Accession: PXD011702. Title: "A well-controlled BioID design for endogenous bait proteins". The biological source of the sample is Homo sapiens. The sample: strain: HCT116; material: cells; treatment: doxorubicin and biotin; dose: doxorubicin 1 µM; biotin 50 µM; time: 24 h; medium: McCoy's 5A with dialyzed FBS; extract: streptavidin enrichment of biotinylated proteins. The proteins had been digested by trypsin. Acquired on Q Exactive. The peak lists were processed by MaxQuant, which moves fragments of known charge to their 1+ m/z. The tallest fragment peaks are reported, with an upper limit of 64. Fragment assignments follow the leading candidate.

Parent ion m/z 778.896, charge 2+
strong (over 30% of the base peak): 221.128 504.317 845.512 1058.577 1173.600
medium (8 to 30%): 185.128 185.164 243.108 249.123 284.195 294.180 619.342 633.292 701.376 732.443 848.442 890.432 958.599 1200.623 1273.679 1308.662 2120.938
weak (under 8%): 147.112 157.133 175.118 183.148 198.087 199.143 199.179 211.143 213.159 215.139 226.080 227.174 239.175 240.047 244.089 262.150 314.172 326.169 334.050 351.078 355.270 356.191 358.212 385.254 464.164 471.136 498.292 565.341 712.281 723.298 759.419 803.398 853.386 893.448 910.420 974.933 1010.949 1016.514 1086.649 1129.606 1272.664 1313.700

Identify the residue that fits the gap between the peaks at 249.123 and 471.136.
Spacing 222.013 -> cysteine (C) with cysteinylation, residue mass 222.013.

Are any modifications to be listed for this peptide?
Yes, the peptide carries cysteinylation on C3.

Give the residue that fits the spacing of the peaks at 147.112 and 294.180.
Gap: 147.068 | Match: phenylalanine (F) | Residue mass: 147.068

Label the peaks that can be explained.
504.317 [y4] | 845.512 [y7] | 221.128 [a2] | 1308.662 [y10] | 958.599 [y8] | 294.180 [y2] | 619.342 [y5] | 249.123 [b2] | 464.164 [int. C[Cysteinyl]QL] | 1086.649 [y9] | 326.169 [int. LDP] | 471.136 [b3] | 712.281 [b5] | 147.112 [y1] | 358.212 [int. PIF]

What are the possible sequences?
TFC[Cysteinyl]QLILDPIFK, probability 90%

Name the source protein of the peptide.
Elongation factor 2 (EEF2, P13639), residues 288 to 299.

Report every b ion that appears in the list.
b2, b3 and b5.